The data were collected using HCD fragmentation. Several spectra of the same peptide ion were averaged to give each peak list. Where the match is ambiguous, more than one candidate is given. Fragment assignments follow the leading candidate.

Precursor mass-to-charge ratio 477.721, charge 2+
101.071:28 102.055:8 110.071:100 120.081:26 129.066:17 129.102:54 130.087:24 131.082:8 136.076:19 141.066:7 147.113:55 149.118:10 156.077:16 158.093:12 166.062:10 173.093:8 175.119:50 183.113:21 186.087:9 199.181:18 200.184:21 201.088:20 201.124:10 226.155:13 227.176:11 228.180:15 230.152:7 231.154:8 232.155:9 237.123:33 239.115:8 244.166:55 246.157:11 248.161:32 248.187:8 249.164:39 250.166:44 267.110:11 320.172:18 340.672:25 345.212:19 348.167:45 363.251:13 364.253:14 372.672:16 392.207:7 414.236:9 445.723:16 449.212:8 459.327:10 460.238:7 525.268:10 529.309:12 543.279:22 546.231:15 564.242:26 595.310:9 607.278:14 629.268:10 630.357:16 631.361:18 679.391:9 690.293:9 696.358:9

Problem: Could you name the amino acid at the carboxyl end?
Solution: K, that is, lysine.

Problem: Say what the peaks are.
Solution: 110.071 -> imm(H); 244.166 -> y2; 147.113 -> y1; 129.102 -> y1-H2O; 348.167 -> b3; 564.242 -> b5; 340.672 -> y6-CH4SO++; 130.087 -> y1-NH3; 543.279 -> y5-CH4SO; 183.113 -> a2; 320.172 -> a3; 372.672 -> y6++; 445.723 -> precursor-CH4SO++; 546.231 -> b5-H2O; 607.278 -> y5; 226.155 -> y2-H2O; 414.236 -> y4-CH4SO; 102.055 -> imm(E)

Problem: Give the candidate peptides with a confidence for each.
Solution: Q(pyro)VHESM(ox)PK
Confidence in the match: 0.99

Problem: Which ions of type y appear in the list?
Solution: y1, y2, y5 and y6.

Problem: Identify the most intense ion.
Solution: m/z 110.071 is labelled imm(H), which refers to the immonium ion of histidine.

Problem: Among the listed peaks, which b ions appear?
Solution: b3 and b5.

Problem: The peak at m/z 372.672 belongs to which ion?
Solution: The ion y6++ accounts for m/z 372.672: the last 6 residues (HESMPK), charge 2+.